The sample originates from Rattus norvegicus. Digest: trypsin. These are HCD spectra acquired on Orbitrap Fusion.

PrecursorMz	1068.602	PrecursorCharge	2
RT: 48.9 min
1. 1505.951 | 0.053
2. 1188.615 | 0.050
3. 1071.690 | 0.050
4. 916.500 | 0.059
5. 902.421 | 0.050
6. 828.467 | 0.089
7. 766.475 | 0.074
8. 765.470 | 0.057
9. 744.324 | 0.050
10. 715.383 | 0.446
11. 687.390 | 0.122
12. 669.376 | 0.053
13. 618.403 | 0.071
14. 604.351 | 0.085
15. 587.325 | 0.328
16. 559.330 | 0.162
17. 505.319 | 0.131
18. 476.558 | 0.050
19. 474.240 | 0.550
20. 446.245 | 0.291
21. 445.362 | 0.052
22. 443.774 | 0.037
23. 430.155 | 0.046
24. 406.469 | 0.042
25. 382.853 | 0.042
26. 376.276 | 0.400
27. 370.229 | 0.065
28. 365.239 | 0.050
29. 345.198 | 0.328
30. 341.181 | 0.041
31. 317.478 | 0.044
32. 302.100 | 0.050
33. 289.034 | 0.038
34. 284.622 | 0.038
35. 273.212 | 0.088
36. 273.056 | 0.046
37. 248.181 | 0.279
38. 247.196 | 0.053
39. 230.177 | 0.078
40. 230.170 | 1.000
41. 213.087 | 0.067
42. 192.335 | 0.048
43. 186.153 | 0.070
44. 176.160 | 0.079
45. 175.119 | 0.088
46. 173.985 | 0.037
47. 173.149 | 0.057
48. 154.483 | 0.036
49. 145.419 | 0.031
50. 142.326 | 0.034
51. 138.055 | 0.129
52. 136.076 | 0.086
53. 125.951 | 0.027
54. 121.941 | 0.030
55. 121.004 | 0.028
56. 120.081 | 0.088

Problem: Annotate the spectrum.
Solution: 376.276: y1; 505.319: y2; 618.403: y3; 765.470: y4; 345.198: b1; 474.240: b2; 587.325: b3; 715.383: b4; 828.467: b5; 446.245: a2; 559.330: a3; 687.390: a4; 120.081: imm F; 230.170: whole tag

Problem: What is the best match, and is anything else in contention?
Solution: (tmt)-DEIQISTGNALFIEK(tmt)
Est. probability: 0.99

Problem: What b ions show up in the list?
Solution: b1, b2, b3, b4 and b5.